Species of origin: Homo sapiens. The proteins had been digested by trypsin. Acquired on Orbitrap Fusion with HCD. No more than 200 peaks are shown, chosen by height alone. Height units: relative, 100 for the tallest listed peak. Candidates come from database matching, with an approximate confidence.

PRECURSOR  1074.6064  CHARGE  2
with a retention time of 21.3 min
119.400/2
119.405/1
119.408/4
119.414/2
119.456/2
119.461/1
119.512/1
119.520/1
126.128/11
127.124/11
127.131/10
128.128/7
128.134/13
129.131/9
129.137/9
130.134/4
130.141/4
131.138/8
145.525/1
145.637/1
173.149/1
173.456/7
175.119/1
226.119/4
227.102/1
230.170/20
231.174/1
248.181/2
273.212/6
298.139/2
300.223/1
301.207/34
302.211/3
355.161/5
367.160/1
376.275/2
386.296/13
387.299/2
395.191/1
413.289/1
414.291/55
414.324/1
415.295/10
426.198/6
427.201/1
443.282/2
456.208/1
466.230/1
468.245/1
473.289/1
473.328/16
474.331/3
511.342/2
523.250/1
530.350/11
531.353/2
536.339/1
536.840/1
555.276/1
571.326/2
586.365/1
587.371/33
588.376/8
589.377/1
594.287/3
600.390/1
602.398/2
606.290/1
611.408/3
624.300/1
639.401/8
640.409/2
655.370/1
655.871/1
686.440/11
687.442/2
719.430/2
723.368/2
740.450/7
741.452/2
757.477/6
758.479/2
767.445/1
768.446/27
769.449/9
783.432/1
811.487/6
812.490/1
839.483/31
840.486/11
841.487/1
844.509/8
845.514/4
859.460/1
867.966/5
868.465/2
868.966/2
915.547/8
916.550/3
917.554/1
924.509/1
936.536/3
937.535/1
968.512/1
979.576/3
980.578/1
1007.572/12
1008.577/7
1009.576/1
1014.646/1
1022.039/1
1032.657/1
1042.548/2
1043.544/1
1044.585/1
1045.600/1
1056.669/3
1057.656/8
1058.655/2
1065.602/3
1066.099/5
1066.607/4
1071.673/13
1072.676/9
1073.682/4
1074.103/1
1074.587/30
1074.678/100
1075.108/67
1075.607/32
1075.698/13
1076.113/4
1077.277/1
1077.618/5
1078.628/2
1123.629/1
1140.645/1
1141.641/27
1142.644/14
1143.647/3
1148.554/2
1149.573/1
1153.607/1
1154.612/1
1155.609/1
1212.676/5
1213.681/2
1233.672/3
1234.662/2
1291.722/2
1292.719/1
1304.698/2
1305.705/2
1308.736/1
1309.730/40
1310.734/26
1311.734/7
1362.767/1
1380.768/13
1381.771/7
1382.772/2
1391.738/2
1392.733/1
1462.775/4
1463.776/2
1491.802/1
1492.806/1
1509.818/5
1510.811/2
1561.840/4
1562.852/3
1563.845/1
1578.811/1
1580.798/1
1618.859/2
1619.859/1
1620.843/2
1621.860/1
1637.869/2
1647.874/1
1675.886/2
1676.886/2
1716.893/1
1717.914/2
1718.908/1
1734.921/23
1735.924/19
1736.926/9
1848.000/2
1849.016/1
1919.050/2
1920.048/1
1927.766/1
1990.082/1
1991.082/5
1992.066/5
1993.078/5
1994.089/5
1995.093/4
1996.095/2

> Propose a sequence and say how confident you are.
(tmt)-ALPQEAPAPEASAVGGPK(tmt) (very strong)

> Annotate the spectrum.
- reporter, 126.128
- reporter, 127.124
- reporter, 127.131
- reporter, 128.128
- reporter, 128.134
- reporter, 129.131
- reporter, 129.137
- reporter, 130.134
- reporter, 130.141
- reporter, 131.138
- internal-PQ, 226.119
- internal-PE, 227.102
- whole tag, 230.170
- whole tag iso1, 231.174
- a1, 273.212
- internal-EAP, 298.139
- b1, 301.207
- b1 iso1, 302.211
- internal-PQE, 355.161
- y1, 376.275
- a2, 386.296
- a2 iso1, 387.299
- internal-PAPE, 395.191
- b2, 414.291
- b2 iso1, 415.295
- internal-PQEA, 426.198
- internal-PQEA iso1, 427.201
- internal-PEASA, 456.208
- internal-PAPEA, 466.230
- internal-LPQE, 468.245
- y2, 473.328
- y2 iso1, 474.331
- b3, 511.342
- internal-PQEAP, 523.250
- y3, 530.350
- y3 iso1, 531.353
- internal-PEASAV, 555.276
- y10^2, 571.326
- y4, 587.371
- y4 iso1, 588.376
- y4 iso2, 589.377
- internal-PQEAPA, 594.287
- a4, 611.408
- b4, 639.401
- b4 iso1, 640.409
- y12^2, 655.370
- y12^2 iso1, 655.871
- y5, 686.440
- y5 iso1, 687.442
- y6-NH3, 740.450
- y6-NH3 iso1, 741.452
- y6, 757.477
- y6 iso1, 758.479
- b5, 768.446
- b5 iso1, 769.449
- a6, 811.487
- a6 iso1, 812.490
- b6, 839.483
- b6 iso1, 840.486
- b6 iso2, 841.487
- y7, 844.509
- y7 iso1, 845.514
- y16^2, 867.966
- y16^2 iso1, 868.465
- y16^2 iso2, 868.966
- y8, 915.547
- y8 iso1, 916.550
- y8 iso2, 917.554
- y17^2, 924.509
- b7, 936.536
- b7 iso1, 937.535
- a8, 979.576
- a8 iso1, 980.578
- b8, 1007.572
- b8 iso1, 1008.577
- b8 iso2, 1009.576
- y9, 1044.585
- prec-H2O^2, 1065.602
- prec-NH3^2, 1066.099
- prec-NH3^2 iso1, 1066.607
- y10-H2O, 1123.629
- y10, 1141.641
- y10 iso1, 1142.644
- y10 iso2, 1143.647
- y11, 1212.676
- y11 iso1, 1213.681
- b10, 1233.672
- y12-H2O, 1291.722
- y12-H2O iso1, 1292.719
- b11, 1304.698
- b11 iso1, 1305.705
- y12, 1309.730
- y12 iso1, 1310.734
- y12 iso2, 1311.734
- y13-H2O, 1362.767
- y13, 1380.768
- y13 iso1, 1381.771
- y13 iso2, 1382.772
- b12, 1391.738
- b12 iso1, 1392.733
- b13, 1462.775
- b13 iso1, 1463.776
- y14-H2O, 1491.802
- y14-H2O iso1, 1492.806
- y14, 1509.818
- y14 iso1, 1510.811
- b14, 1561.840
- b14 iso1, 1562.852
- b14 iso2, 1563.845
- b15, 1618.859
- b15 iso1, 1619.859
- y15-NH3, 1620.843
- y15, 1637.869
- b16, 1675.886
- b16 iso1, 1676.886
- y16, 1734.921
- y16 iso1, 1735.924
- y16 iso2, 1736.926
- y17, 1848.000
- y17 iso1, 1849.016

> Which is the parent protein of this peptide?
Isoform 2 of Armadillo repeat-containing protein 12 (ARMC12, Q5T9G4-2), residues 64 to 81.

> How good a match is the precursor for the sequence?
Calculation gives m/z 1074.6069, hence an error of -0.4 ppm.

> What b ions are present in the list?
b1, b2, b3, b4, b5, b6, b7, b8, b10, b11, b12, b13, b14, b15 and b16.